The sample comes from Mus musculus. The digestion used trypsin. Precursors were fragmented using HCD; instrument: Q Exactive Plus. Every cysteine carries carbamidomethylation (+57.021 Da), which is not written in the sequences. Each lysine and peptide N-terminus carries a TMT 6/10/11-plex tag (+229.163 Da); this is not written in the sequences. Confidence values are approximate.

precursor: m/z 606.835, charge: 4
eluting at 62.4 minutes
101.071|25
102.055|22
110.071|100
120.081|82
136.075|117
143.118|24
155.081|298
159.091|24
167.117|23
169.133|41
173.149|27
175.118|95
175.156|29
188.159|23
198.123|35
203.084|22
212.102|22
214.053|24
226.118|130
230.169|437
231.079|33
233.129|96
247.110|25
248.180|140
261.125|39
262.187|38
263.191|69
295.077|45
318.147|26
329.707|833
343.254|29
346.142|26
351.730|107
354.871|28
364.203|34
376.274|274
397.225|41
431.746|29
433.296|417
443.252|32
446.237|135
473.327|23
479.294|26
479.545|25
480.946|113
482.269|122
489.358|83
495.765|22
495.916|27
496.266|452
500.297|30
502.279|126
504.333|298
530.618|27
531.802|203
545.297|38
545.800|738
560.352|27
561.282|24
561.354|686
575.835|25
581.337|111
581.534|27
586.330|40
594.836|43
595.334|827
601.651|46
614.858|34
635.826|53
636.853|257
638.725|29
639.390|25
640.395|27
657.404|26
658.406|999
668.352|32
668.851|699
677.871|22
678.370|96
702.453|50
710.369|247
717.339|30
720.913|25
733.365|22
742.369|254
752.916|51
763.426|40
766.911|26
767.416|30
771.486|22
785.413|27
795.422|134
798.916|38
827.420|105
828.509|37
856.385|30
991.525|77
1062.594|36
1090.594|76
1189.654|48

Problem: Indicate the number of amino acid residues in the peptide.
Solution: Length: 16 residues.

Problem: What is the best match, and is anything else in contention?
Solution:
* KDCEVVM(+15.99)M(+15.99)IGLPGAGK - 0.99

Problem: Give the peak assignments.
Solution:
| m/z | ion |
|---|---|
| 658.406 | y5 |
| 329.707 | y5(2+) |
| 595.334 | b6(2+) |
| 545.800 | b5(2+) |
| 668.851 | b7(2+) |
| 561.354 | y4 |
| 496.266 | b4(2+) |
| 230.169 | intact tag |
| 433.296 | y2 |
| 155.081 | internal-PG |
| 504.333 | y3 |
| 376.274 | y1 |
| 742.369 | b8(2+) |
| 226.118 | internal-PGA |
| 351.730 | b2(2+) |
| 827.420 | b10(2+) |
| 233.129 | internal-M(+15.99)I-CO |
| 991.525 | b4 |
| 1090.594 | b5 |
| 702.453 | b2 |
| 1189.654 | b6 |
| 295.077 | internal-M(+15.99)M(+15.99) |
| 586.330 | b6-H2O(2+) |
| 261.125 | internal-M(+15.99)I |
| 798.916 | b9(2+) |
| 828.509 | y7 |
| 1062.594 | a5 |
| 431.746 | b3(2+) |
| 318.147 | internal-M(+15.99)IG |
| 247.110 | internal-VM(+15.99) |
| 771.486 | y6 |
| 102.055 | immonium E |
| 733.365 | b8-H2O(2+) |

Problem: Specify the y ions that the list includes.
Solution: y1, y2, y3, y4, y5, y6 and y7.

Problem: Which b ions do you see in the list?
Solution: b2, b3, b4, b5, b6, b7, b8, b9 and b10.

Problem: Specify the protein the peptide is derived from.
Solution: Heterogeneous nuclear ribonucleoprotein U (Hnrnpu, Q8VEK3), residues 471 to 486.